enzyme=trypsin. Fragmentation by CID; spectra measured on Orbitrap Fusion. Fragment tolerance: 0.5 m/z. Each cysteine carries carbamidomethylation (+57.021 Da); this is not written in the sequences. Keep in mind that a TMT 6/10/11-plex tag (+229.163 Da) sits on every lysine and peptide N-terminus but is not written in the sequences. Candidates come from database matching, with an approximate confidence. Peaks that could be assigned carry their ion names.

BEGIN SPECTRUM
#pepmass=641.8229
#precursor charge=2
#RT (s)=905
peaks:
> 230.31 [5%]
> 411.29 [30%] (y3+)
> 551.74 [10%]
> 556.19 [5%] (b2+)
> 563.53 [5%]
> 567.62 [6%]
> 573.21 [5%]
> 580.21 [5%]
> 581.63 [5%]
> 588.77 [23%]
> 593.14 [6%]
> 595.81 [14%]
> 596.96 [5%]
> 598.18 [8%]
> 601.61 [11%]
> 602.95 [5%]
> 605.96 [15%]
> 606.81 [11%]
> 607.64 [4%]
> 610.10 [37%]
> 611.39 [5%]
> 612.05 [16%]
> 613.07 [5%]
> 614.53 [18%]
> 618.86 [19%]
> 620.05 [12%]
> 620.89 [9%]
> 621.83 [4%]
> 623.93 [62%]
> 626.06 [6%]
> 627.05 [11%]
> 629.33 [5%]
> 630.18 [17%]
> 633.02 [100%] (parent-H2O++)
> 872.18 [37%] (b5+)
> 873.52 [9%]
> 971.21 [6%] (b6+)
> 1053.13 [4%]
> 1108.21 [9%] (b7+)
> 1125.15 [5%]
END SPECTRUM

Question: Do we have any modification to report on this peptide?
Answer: No modifications to list.

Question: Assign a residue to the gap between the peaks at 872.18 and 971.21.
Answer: Spacing 99.03 -> valine (V), residue mass 99.07.

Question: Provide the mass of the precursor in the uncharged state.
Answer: 1281.631 Da. Working: subtract the proton mass 1.00728 from the m/z, then multiply by 2.

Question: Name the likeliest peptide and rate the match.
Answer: YYNSDVHR - 0.95